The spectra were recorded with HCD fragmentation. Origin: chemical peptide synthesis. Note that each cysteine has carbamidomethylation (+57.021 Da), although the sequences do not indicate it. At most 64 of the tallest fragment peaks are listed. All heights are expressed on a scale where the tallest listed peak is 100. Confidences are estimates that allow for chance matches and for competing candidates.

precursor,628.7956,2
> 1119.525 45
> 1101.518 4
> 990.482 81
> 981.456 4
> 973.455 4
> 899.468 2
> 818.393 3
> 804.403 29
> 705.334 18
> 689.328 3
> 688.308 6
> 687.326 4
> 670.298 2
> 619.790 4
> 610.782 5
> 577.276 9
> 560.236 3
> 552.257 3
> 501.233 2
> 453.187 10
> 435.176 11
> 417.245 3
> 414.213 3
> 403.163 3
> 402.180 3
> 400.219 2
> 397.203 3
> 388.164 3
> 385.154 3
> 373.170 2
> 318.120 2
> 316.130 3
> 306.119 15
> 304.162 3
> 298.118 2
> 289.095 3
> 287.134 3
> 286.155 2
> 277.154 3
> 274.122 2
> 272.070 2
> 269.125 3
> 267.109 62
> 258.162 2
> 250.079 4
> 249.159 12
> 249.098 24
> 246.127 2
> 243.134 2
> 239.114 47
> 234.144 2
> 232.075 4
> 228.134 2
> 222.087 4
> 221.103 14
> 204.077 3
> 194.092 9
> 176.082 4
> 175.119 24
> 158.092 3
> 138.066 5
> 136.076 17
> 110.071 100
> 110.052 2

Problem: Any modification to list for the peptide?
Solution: No, nothing to report.

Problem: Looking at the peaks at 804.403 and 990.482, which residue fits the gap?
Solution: The observed gap, 186.079, agrees with the residue mass of tryptophan (W), 186.079.

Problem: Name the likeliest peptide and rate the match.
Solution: HEWVQCLER [very high]

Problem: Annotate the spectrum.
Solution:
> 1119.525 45 [y8]
> 1101.518 4 [y8-18]
> 990.482 81 [y7]
> 981.456 4 [unknown]
> 973.455 4 [y7-17]
> 899.468 2 [unknown]
> 818.393 3 [unknown]
> 804.403 29 [y6]
> 705.334 18 [y5]
> 689.328 3 [unknown]
> 688.308 6 [y5-17]
> 687.326 4 [y5-18]
> 670.298 2 [unknown]
> 619.790 4 [precursor-18^2]
> 610.782 5 [unknown]
> 577.276 9 [y4]
> 560.236 3 [unknown]
> 552.257 3 [b4]
> 501.233 2 [unknown]
> 453.187 10 [b3]
> 435.176 11 [b3-18]
> 417.245 3 [y3]
> 414.213 3 [int WVQ]
> 403.163 3 [int CLE]
> 402.180 3 [int QCL]
> 400.219 2 [y3-17]
> 397.203 3 [unknown]
> 388.164 3 [int VQC]
> 385.154 3 [int CLE-18]
> 373.170 2 [unknown]
> 318.120 2 [unknown]
> 316.130 3 [int EW]
> 306.119 15 [unknown]
> 304.162 3 [y2]
> 298.118 2 [int EW-18]
> 289.095 3 [int QC]
> 287.134 3 [y2-17]
> 286.155 2 [int WV]
> 277.154 3 [unknown]
> 274.122 2 [int CL]
> 272.070 2 [unknown]
> 269.125 3 [unknown]
> 267.109 62 [b2]
> 258.162 2 [int WV-28]
> 250.079 4 [unknown]
> 249.159 12 [unknown]
> 249.098 24 [b2-18]
> 246.127 2 [int CL-28]
> 243.134 2 [int LE]
> 239.114 47 [a2]
> 234.144 2 [unknown]
> 232.075 4 [unknown]
> 228.134 2 [int VQ]
> 222.087 4 [unknown]
> 221.103 14 [unknown]
> 204.077 3 [unknown]
> 194.092 9 [unknown]
> 176.082 4 [unknown]
> 175.119 24 [y1]
> 158.092 3 [y1-17]
> 138.066 5 [unknown]
> 136.076 17 [unknown]
> 110.071 100 [imm(H)]
> 110.052 2 [unknown]

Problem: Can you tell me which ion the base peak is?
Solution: For m/z 110.071, the assignment is imm(H): the immonium ion of histidine.

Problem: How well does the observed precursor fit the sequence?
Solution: Expected m/z 628.7957; deviation -0.1 ppm.

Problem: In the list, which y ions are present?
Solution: y1, y2, y3, y4, y5, y6, y7 and y8.

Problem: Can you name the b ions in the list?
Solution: b2, b3 and b4.